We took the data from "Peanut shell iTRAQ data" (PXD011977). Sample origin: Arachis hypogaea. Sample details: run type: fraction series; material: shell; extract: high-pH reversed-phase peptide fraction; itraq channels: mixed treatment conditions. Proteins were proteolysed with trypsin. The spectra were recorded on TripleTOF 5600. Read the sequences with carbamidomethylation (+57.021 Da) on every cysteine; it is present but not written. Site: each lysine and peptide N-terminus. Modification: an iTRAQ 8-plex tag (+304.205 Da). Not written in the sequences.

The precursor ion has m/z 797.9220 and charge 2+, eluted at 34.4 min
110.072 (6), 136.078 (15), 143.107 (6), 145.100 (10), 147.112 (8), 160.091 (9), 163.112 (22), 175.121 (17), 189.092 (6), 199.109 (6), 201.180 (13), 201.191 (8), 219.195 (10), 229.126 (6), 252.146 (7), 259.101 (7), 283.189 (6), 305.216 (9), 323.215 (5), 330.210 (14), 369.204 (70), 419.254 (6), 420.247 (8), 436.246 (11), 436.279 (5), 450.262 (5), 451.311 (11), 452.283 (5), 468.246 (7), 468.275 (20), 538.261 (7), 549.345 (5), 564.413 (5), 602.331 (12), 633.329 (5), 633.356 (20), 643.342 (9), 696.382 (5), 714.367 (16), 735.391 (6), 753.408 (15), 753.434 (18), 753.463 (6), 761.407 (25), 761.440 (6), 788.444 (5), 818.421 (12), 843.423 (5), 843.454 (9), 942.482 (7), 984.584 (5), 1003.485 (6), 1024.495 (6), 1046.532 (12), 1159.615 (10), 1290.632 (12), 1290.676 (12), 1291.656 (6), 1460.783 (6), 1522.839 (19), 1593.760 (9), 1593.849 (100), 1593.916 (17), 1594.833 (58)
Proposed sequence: MILDSEWVAAR (prob. 90%)
Calculated monoisotopic mass: 1593.8492 Da; Mass error: -12.4 ppm; Bond coverage: 5 of 10; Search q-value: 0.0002; Stretches of unproven order: L3-D4, S5-E6, W7-A10
Marked peaks: 175.121 y1, 602.331 y5, 818.421 y7, 1046.532 y9, 1159.615 y10, 436.246 b1, 549.345 b2, 229.126 y2-NH3, 714.367 y6-NH3, 305.216 whole tag